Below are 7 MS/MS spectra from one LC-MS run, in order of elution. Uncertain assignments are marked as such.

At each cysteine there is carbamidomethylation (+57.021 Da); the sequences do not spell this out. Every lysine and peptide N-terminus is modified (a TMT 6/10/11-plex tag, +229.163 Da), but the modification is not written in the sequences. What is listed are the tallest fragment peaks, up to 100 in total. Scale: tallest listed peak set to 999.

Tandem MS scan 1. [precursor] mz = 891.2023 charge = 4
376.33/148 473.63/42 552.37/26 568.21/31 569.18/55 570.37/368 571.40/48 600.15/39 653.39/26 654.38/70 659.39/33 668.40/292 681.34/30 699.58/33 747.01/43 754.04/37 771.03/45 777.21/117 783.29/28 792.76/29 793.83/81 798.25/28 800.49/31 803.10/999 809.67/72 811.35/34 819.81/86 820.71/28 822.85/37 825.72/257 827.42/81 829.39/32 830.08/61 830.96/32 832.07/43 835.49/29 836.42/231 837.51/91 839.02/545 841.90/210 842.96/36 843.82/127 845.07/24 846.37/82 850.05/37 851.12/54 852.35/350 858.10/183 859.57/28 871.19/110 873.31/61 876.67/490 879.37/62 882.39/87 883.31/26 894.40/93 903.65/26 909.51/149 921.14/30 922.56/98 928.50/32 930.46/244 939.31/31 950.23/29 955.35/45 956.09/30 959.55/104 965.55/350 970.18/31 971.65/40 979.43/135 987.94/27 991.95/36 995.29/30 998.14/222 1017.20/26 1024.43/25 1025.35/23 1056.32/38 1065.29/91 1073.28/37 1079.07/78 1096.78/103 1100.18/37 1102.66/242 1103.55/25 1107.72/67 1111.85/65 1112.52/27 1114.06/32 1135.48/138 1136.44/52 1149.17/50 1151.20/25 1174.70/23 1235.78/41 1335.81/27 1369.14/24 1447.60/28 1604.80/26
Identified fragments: 376.33 y(1); 570.37 y(3); 836.42 y(5); 1135.48 y(8); 839.02 y(11)^2+; 979.43 y(14)^2+; 1114.06 y(17)^2+; 600.15 b(4); 1335.81 b(9); 668.40 b(9)^2+; 1604.80 b(12); 803.10 b(12)^2+; 991.95 b(16)^2+; 871.19 b(20)^3+; 909.51 b(21)^3+; 552.37 y(3)-18; 681.34 y(4)-18; 930.46 y(14)-98^2+; 894.40 b(15)-98^2+; 777.21 b(18)-98^3+; 1447.60 b(23)-98^2+; 965.55 b(23)-98^3+; 922.56 y(12)^2+ or b(22)-98^3+; 998.14 b(23)^3+ or b(24)-98^3+; 1065.29 y(17)-98^2+ or y(16)^2+; 571.40 y(3) isotope; 837.51 y(5) isotope; 1136.44 y(8) isotope
Proposed sequence: PSGEGSFSKPGDGGS(+79.97)PSKPSDHEPPK, probability 0.98
Molecular formula: C141[13C]16H246N35[15N]4O52P
Precursor error: -4.5 ppm
Protein's organism: Homo sapiens

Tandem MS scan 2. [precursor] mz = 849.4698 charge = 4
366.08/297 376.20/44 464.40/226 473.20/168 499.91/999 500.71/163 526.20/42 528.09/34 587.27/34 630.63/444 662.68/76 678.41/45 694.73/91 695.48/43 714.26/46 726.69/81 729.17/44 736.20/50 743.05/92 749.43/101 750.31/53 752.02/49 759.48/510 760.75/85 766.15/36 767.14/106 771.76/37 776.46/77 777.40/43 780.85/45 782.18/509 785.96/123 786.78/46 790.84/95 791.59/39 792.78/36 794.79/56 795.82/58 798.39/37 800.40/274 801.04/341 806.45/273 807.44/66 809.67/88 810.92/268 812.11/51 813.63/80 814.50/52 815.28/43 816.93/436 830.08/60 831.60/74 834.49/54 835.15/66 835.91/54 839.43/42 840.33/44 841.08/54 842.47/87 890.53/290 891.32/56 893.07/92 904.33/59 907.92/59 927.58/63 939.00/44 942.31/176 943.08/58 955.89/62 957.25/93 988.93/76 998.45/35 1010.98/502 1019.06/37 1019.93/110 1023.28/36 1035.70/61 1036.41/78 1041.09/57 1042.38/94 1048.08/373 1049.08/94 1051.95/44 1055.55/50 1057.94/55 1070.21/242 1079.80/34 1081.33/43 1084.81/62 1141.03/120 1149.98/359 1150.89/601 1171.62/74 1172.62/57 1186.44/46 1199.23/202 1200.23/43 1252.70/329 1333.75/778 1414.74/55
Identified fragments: 376.20 y(1); 473.20 y(2); 927.58 y(4); 464.40 y(4)^2+; 499.91 y(5)^2+; 743.05 y(9)^2+; 630.63 b(5)^2+; 1199.23 b(14)^2+; 890.53 y(12)-98^2+; 1149.98 b(14)-98^2+; 942.31 b(17)-98^3+; 759.48 a(3) or b(7)^2+; 842.47 b(9)-98^2+ or y(11)-98^2+
Proposed sequence: KVTKN(+0.98)EEPS(+79.97)EEEIDAPKPK, probability 0.90
Molecular formula: C133[13C]20H254N28[15N]5O49P
Precursor error: -4.6 ppm
Protein's organism: Homo sapiens

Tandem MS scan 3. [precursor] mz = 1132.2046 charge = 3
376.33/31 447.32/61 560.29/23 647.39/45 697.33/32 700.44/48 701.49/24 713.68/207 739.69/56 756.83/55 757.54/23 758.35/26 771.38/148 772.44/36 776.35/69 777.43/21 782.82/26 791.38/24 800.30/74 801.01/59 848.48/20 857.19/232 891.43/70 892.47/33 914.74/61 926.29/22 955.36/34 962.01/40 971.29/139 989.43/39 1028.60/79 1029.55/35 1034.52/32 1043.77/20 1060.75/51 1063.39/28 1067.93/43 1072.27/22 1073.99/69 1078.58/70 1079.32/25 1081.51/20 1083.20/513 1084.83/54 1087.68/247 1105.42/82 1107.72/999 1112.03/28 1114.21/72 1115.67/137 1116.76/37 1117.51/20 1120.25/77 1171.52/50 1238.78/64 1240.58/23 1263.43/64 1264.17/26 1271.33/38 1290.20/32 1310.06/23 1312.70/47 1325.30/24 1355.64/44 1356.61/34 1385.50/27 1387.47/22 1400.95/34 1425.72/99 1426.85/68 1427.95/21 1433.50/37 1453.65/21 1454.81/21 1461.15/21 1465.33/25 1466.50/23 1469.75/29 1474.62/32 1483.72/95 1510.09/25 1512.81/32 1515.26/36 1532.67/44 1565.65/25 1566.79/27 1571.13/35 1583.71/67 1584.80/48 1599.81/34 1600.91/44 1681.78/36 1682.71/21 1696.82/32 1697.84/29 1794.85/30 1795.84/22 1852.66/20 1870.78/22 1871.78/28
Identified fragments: 376.33 y(1); 447.32 y(2); 560.29 y(3); 647.39 y(4); 776.35 y(5); 891.43 y(6); 1028.60 y(7); 1115.67 y(8); 713.68 y(11)^2+; 1600.91 y(13); 857.19 y(14)^2+; 971.29 y(16)^2+; 1532.67 y(27)^2+; 700.44 b(5); 771.38 b(6); 1453.65 b(12); 1566.79 b(13); 1681.78 b(14); 1794.85 b(15); 1310.06 b(23)^2+; 1483.72 y(27)-98^2+; 1240.58 b(11)-98; 1355.64 b(12)-98; 1461.15 b(27)-98^2+; 1425.72 b(26)-98^2+ or a(12); 701.49 b(5) isotope; 772.44 b(6) isotope; 777.43 y(5) isotope; 1029.55 y(7) isotope; 1116.76 y(8) isotope; 1356.61 b(12)-98 isotope; 1454.81 b(12) isotope; 1682.71 b(14) isotope; 1795.84 b(15) isotope
Proposed sequence: TPTGNAPSSES(+79.97)DIDISSPN(+0.98)VSHDESIAK, probability 0.65; or TPTGNAPSSES(+79.97)DIDISSPNVSHDESIAK at M+1, probability 0.20
Deamidation and a 13C precursor both add about 1 Da.
Protein's organism: Homo sapiens

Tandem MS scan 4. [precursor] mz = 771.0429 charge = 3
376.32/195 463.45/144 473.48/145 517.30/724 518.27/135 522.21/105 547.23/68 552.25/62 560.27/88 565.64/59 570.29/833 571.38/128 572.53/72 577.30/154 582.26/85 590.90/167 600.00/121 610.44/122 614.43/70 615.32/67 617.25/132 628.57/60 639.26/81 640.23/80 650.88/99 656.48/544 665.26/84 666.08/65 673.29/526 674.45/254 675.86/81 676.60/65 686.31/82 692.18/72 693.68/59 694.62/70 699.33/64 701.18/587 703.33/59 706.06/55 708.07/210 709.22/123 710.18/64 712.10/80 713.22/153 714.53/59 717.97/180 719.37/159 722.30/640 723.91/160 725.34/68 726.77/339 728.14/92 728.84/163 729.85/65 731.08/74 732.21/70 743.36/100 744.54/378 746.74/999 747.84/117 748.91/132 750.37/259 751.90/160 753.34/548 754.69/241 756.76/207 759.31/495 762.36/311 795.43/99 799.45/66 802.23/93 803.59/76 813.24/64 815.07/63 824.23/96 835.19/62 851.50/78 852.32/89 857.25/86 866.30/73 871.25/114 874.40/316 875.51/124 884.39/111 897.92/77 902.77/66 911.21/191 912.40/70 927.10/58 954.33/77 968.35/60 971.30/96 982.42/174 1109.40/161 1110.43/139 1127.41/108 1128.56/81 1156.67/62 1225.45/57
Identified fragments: 570.29 y(6); 824.23 y(8); 982.42 y(10); 897.92 y(18)^2+; 517.30 b(3); 614.43 b(4); 874.40 b(6); 665.26 b(11)^2+; 701.18 b(12)^2+; 744.54 b(13)^2+; 552.25 y(6)-18; 639.26 y(7)-98; 813.24 y(9)-98; 884.39 y(10)-98; 751.90 y(16)-98^2+; 600.00 b(10)-18^2+; 656.48 b(11)-18^2+; 376.32 y(4) or a(2); 719.37 y(15)^2+ or y(7)-18; 871.25 b(16)-98^2+ or b(15)^2+; 911.21 y(9) or b(16)-18^2+; 518.27 b(3) isotope; 571.38 y(6) isotope; 875.51 b(6) isotope
Proposed sequence: SSIPPYPASSLASSS(+79.97)PPGSGR, probability 0.80; or SSIPPYPASSLASS(+79.97)SPPGSGR, probability 0.10; or SSIPPYPASSLAS(+79.97)SSPPGSGR, probability 0.05
The fragments leave the site open.
Protein's organism: Homo sapiens

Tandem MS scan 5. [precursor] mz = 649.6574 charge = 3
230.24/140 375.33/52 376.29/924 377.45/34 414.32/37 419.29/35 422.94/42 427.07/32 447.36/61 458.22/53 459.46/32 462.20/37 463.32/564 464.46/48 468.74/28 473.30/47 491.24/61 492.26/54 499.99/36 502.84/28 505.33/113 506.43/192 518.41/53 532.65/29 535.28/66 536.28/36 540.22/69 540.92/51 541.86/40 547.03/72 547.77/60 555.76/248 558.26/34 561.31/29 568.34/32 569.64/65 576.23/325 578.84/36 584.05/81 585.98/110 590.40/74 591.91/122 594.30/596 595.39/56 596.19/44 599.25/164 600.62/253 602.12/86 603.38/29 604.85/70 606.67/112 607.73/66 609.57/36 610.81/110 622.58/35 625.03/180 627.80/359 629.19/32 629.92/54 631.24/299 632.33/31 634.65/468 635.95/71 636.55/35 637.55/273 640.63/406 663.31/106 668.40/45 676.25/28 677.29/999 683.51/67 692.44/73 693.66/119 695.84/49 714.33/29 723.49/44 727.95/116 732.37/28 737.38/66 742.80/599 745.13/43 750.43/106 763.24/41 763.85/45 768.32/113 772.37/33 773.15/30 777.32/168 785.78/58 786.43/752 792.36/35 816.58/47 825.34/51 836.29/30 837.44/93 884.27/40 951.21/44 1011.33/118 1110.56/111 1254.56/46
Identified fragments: 376.29 y(1); 463.32 y(2); 594.30 y(3); 750.43 y(5); 837.44 y(6); 468.74 y(7)^2+; 768.32 b(5); 825.34 b(6); 1011.33 b(8); 506.43 b(8)^2+; 1110.56 b(9); 555.76 b(9)^2+; 599.25 b(10)^2+; 1254.56 b(11); 627.80 b(11)^2+; 677.29 b(12)^2+; 742.80 b(13)^2+; 786.43 b(14)^2+; 578.84 b(11)-98^2+; 737.38 b(14)-98^2+; 777.32 b(14)-18^2+; 377.45 y(1) isotope; 464.46 y(2) isotope; 595.39 y(3) isotope
Proposed sequence: SNS(+79.97)GLGGEVSGVMSK, probability 0.85; or S(+79.97)NSGLGGEVSGVMSK, probability 0.15
The fragments leave the site open.
Molecular formula: C72[13C]8H138N19[15N]2O30PS
Precursor error: -4.2 ppm
Protein's organism: Homo sapiens

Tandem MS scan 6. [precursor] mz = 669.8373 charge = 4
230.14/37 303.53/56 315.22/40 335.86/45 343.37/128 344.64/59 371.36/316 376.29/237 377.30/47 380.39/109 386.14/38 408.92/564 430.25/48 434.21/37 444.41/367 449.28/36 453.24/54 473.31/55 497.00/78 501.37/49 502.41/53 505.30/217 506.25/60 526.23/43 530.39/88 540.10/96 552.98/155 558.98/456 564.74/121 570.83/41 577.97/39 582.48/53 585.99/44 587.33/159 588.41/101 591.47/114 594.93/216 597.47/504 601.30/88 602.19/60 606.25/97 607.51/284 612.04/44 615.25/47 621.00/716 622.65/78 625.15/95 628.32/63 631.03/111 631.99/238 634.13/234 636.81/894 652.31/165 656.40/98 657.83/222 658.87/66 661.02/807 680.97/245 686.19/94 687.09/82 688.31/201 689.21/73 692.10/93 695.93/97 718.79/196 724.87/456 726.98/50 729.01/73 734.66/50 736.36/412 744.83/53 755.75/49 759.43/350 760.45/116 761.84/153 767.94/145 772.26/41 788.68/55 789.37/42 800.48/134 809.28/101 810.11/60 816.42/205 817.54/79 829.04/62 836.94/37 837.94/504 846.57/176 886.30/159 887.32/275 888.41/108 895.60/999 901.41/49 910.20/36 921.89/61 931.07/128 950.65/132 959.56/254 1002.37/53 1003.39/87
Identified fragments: 376.29 y(1); 505.30 y(2); 606.25 y(3); 1003.39 y(6); 680.97 y(7)^2+; 809.28 y(9)^2+; 558.98 y(10)^3+; 895.60 y(11)^2+; 597.47 y(11)^3+; 931.07 y(12)^2+; 621.00 y(12)^3+; 959.56 y(13)^2+; 587.33 b(3); 688.31 b(4); 759.43 b(5); 816.42 b(6); 530.39 b(9)^2+; 594.93 b(10)^2+; 453.24 y(6)-98^2+; 631.99 y(7)-98^2+; 846.57 y(11)-98^2+; 315.22 a(1); 444.41 b(7)^2+ or y(5)^2+; 837.94 y(10)^2+ or b(12)^2+; 377.30 y(1) isotope; 506.25 y(2) isotope; 689.21 b(4) isotope; 760.45 b(5) isotope; 817.54 b(6) isotope
Proposed sequence: LPFTAGAN(+0.98)GEQKDS(+79.97)DTEK, probability 0.90
Molecular formula: C104[13C]12H186N24[15N]3O42P
Precursor error: -3.7 ppm
Protein's organism: Homo sapiens

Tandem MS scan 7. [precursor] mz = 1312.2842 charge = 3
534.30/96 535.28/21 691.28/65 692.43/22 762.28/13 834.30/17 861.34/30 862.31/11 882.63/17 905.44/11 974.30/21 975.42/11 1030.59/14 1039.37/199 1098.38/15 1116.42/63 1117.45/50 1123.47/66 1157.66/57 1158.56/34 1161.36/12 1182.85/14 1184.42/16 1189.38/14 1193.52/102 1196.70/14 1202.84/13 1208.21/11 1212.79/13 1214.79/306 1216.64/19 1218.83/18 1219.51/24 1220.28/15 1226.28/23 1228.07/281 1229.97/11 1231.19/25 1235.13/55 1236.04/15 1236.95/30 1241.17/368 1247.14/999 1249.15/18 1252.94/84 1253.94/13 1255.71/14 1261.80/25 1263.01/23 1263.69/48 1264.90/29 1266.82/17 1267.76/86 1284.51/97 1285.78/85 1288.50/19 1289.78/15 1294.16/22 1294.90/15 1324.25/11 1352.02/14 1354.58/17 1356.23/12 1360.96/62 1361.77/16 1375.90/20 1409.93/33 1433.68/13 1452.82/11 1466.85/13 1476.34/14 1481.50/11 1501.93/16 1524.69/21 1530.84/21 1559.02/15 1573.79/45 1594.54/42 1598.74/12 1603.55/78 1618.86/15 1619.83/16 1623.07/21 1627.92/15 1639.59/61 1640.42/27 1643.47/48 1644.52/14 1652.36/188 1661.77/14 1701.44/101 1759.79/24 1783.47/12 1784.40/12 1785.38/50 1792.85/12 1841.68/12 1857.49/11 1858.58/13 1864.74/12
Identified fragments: 534.30 y(3); 1116.42 y(9); 1284.51 y(11); 691.28 b(5); 861.34 b(7); 974.30 b(8); 1039.37 b(20)^2+; 1123.47 b(22)^2+; 1701.44 b(33)^2+; 1267.76 y(11)-17; 1759.79 y(16)-98; 1231.19 y(24)-98^2+; 1573.79 y(31)-98^2+; 1193.52 b(24)-98^2+; 1360.96 b(27)-98^2+; 1594.54 b(32)-98^2+; 1652.36 b(33)-98^2+; 535.28 y(3) isotope; 692.43 b(5) isotope; 862.31 b(7) isotope; 975.42 b(8) isotope; 1117.45 y(9) isotope
Proposed sequence: MGGTDAVITN(+0.98)VSGSVSSAGRPAS(+79.97)AS(+79.97)PAPNANADGTK, probability 0.55; or MGGTDAVITNVSGSVSSAGRPAS(+79.97)AS(+79.97)PAPNANADGTK at M+1, probability 0.20; or MGGTDAVITNVSGSVSSAGRPAS(+79.97)AS(+79.97)PAPN(+0.98)ANADGTK, probability 0.10
Deamidation and a 13C precursor both add about 1 Da.
Protein's organism: Homo sapiens

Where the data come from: The sample originates from Homo sapiens. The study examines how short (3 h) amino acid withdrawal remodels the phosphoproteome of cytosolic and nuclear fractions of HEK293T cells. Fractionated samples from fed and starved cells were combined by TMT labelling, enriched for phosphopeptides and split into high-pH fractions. Conditions of this sample: strain: HEK293T; material: cells; extract: phosphopeptide enrichment (Fe-NTA); fraction: 6. Protease: trypsin. Fragmentation by CID; spectra measured on Orbitrap Fusion Lumos. Fragment m/z values are accurate only to about 0.5.